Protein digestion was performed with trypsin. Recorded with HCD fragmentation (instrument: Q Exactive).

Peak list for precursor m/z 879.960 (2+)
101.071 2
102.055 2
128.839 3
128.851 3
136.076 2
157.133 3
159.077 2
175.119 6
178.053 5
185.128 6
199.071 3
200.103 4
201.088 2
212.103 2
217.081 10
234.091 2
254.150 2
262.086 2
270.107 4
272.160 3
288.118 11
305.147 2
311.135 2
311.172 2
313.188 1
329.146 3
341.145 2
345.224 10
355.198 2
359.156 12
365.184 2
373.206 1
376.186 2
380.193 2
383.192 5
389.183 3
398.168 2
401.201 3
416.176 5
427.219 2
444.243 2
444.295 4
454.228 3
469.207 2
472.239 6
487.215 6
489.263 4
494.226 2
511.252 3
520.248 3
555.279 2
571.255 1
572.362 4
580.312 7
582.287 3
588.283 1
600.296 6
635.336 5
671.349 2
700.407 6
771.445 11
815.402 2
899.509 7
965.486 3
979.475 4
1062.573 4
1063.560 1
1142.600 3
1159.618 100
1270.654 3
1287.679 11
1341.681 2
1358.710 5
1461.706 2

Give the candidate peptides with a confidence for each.
#1 IASEAQPYQAQQVGIR	99%

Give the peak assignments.
101.071	imm Q
102.055	imm E
136.076	imm Y
157.133	a2
159.077	internal AS
175.119	y1
185.128	b2
199.071	internal SE-H2O
200.103	internal AQ
201.088	internal EA
217.081	internal SE
254.150	b3-H2O
270.107	internal ASE-H2O
272.160	b3
288.118	internal ASE
311.135	internal EAQ-H2O
329.146	internal EAQ
345.224	y3
359.156	internal ASEA
373.206	a4
383.192	b4-H2O
389.183	internal QPY
401.201	b4
416.176	internal SEAQ
444.243	a5
444.295	y4
454.228	b5-H2O
472.239	b5
580.312	y10++
582.287	b6-H2O
600.296	b6
671.349	y12-NH3++
700.407	y6
771.445	y7
899.509	y8
1062.573	y9
1142.600	y10-NH3
1159.618	y10
1270.654	y11-NH3
1287.679	y11
1341.681	y12-NH3
1358.710	y12

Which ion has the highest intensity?
m/z 1159.618 = y10; the last 10 residues (PYQAQQVGIR), charge 1+.

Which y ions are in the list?
y1, y3, y4, y6, y7, y8, y9, y10, y11 and y12.

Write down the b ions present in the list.
b2, b3, b4, b5 and b6.

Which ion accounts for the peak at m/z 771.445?
The peak at m/z 771.445 is assigned to y7, which represents the last 7 residues (AQQVGIR), charge 1+.